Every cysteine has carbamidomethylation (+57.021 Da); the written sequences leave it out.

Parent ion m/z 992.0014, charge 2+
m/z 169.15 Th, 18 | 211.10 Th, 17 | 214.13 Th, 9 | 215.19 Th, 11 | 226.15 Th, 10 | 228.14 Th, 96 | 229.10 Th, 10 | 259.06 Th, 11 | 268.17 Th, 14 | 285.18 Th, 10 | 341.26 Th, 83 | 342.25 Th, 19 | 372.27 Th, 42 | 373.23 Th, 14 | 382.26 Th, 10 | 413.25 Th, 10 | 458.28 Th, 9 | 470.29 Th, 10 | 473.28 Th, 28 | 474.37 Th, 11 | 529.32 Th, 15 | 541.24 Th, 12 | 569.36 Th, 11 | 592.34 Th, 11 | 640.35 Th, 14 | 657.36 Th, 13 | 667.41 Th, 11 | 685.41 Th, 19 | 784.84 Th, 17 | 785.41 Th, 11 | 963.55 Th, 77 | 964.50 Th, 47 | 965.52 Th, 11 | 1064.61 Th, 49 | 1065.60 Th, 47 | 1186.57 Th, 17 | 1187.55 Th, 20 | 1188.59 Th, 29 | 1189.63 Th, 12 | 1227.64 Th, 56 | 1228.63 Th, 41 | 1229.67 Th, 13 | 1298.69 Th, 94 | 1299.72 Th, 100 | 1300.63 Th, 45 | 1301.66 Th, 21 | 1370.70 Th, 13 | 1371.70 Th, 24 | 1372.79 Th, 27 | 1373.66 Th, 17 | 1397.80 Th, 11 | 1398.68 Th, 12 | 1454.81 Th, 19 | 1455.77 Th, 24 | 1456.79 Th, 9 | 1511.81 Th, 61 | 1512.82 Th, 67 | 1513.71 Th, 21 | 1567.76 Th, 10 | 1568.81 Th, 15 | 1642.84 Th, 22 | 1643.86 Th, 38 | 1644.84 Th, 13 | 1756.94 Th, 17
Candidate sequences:
#1 VQLMGGVAYTPTYETPQK (prob. 99%)
Modifications: none | Chemical formula: C89H139N21O28S | Theoretical neutral mass: 1981.9819 Da | Precursor error: +3.2 ppm | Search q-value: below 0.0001 | Order not shown by the fragments: V1-Q2, P11-E14, P16-K18
Peak assignments: y3 +PQK = 372.27, y4 +T = 473.28, y8 = 963.55, y9 +T = 1064.61, y10 +Y = 1227.64, y11 +A = 1298.69, y12 +V = 1397.80, y13 +G = 1454.81, y14 +G = 1511.81, y15 +M = 1642.84, b2 +VQ = 228.14, b3 +L = 341.26, b5 +MG = 529.32, b7 +GV = 685.41, b2-NH3 = 211.10, b6-NH3 = 569.36, b7-H2O = 667.41, a7 = 657.36, y3 13C = 373.23, y4 13C = 474.37, y8 13C = 964.50, y10 13C = 1228.63, y12 13C = 1398.68, y14 13C = 1512.82

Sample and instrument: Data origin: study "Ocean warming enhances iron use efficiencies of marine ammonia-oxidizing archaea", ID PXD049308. The analysed material came from Nitrosopumilus maritimus SCM1. Sample conditions: strain: SCM1; material: whole cells; medium: trace metal clean medium with 1 mM ammonia. The proteins had been digested by trypsin. Run on Orbitrap Fusion. Expect fragment mass errors of up to 0.5 m/z.